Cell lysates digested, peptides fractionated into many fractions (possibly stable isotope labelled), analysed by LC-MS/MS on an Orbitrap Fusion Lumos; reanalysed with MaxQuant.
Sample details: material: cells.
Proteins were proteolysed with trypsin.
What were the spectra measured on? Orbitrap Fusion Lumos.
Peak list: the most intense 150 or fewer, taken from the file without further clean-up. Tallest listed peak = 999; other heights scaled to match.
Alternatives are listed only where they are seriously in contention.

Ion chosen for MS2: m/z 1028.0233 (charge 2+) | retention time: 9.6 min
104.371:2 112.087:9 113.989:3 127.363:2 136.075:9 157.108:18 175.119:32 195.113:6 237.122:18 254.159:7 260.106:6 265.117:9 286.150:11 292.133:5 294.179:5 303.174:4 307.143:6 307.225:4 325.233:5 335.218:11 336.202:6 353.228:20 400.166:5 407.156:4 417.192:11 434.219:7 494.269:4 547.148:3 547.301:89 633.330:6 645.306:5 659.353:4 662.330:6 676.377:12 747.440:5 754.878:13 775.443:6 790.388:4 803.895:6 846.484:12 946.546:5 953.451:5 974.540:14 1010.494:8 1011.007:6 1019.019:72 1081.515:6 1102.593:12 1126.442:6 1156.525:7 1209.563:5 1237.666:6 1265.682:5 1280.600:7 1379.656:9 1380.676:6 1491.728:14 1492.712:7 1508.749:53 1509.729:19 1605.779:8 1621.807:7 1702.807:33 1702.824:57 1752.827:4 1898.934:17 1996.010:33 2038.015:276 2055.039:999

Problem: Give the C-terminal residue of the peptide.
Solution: Arginine (R).

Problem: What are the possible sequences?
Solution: RPVPPEVAQQYQDIMQR
Match probability: 0.99

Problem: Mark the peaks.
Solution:
112.087 → imm. R-NH3
136.075 → imm. Y
157.108 → y1-H2O
175.119 → y1
254.159 → b2
286.150 → y2-NH3
294.179 → internal-PVP
303.174 → y2
325.233 → a3
335.218 → b3-H2O
336.202 → b3-NH3
353.228 → b3
407.156 → internal-YQD
417.192 → y3-NH3
434.219 → y3
547.301 → y4
633.330 → b11(2+)
645.306 → y5-NH3
659.353 → b6-NH3
662.330 → y5
676.377 → b6
754.878 → b13(2+)
775.443 → b7
790.388 → y6
846.484 → b8
946.546 → a9
953.451 → y7
974.540 → b9
1019.019 → prec-H2O(2+)
1081.515 → y8
1102.593 → b10
1209.563 → y9
1280.600 → y10
1491.728 → b13-NH3
1508.749 → b13
1605.779 → y13
1702.824 → y14
1898.934 → y16
2055.039 → prec

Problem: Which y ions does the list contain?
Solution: y1, y2, y3, y4, y5, y6, y7, y8, y9, y10, y13, y14 and y16.